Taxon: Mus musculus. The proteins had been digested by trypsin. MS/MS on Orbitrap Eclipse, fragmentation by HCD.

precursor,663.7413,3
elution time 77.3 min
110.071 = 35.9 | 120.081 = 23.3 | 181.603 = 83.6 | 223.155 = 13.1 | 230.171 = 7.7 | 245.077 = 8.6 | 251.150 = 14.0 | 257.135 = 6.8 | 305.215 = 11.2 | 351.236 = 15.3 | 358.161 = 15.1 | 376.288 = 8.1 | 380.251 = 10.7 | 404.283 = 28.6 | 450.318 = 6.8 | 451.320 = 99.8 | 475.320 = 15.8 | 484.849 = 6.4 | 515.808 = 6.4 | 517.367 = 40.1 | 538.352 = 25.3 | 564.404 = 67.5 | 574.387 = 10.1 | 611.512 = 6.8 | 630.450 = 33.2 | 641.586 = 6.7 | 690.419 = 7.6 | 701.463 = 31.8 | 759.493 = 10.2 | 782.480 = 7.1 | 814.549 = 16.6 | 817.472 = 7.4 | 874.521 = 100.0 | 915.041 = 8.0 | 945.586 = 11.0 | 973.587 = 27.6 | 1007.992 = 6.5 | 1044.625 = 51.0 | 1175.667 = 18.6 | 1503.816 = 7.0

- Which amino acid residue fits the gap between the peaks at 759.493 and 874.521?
  Taking the difference yields 115.028, in agreement with aspartate (D), residue mass 115.027.

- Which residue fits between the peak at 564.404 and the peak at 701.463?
  Difference 137.059, in line with histidine (H) (residue mass 137.059).

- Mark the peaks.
  b_5: 874.521
y_1: 451.320
y_2: 564.404
b_7: 1044.625
b_2: 517.367
Imm-H: 110.071
b_3: 630.450
y_3: 701.463
b_1: 404.283
b_6: 973.587
b_8: 1175.667
y_4: 814.549
y_3++: 351.236
internal LED: 358.161
internal LH: 251.150
internal LH-CO: 223.155
cleaved tag: 305.215
y_5: 945.586
b_4: 759.493
internal ED: 245.077
a_1: 376.288

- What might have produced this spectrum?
  (+304.21)-VILEDVAMLHIK(+304.21), probability 99%

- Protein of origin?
  Bifunctional glutamate/proline--tRNA ligase (Eprs1, Q8CGC7), residues 251 to 262.

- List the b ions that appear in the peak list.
  b1, b2, b3, b4, b5, b6, b7 and b8.

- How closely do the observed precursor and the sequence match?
  The calculated m/z comes out at 663.7403, for an error of +1.6 ppm.